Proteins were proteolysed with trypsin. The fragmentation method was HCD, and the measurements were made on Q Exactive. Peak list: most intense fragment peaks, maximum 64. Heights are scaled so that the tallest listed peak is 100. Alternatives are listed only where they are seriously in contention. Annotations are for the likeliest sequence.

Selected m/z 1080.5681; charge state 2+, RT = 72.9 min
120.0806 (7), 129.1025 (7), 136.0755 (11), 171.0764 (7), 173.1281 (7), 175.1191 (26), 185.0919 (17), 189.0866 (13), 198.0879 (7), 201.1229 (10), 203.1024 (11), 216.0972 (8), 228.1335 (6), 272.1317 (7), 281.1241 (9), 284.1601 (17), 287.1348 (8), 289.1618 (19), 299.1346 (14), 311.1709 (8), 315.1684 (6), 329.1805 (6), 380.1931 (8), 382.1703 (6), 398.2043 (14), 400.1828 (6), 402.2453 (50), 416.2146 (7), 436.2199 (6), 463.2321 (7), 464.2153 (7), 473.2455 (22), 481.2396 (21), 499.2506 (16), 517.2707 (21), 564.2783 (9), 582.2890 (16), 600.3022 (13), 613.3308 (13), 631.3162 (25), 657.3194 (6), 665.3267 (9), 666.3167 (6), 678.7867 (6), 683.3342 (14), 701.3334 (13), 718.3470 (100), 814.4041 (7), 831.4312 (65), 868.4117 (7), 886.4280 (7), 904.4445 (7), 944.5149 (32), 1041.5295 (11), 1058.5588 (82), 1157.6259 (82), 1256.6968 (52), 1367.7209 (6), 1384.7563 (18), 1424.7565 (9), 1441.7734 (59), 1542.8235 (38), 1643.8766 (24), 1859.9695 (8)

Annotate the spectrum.
171.0764 (b2-H2O), 173.1281 (internal SL-CO), 175.1191 (y1), 185.0919 (internal TT-H2O), 189.0866 (b2), 198.0879 (internal GGT-H2O), 201.1229 (internal SL), 203.1024 (internal TT), 216.0972 (internal GGT), 228.1335 (internal QV), 272.1317 (y2-NH3), 284.1601 (b3-H2O), 287.1348 (internal TGQ), 289.1618 (y2), 315.1684 (internal LSN), 329.1805 (internal LGGT), 398.2043 (b5-H2O), 402.2453 (y3), 416.2146 (b5), 499.2506 (b6-H2O), 600.3022 (b7-H2O), 631.3162 (y5), 718.3470 (y6), 814.4041 (y7-NH3), 831.4312 (y7), 886.4280 (b10-H2O), 904.4445 (b10), 944.5149 (y8), 1041.5295 (y9-NH3), 1058.5588 (y9), 1157.6259 (y10), 1256.6968 (y11), 1367.7209 (y12-NH3), 1384.7563 (y12), 1441.7734 (y13), 1542.8235 (y14)

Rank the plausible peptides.
TSLGGTTTGQVVNLLSNDLNR (0.99)

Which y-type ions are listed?
y1, y2, y3, y5, y6, y7, y8, y9, y10, y11, y12, y13 and y14.

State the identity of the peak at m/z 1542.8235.
m/z 1542.8235 represents y14, namely the last 14 residues (TGQVVNLLSNDLNR), charge 1+.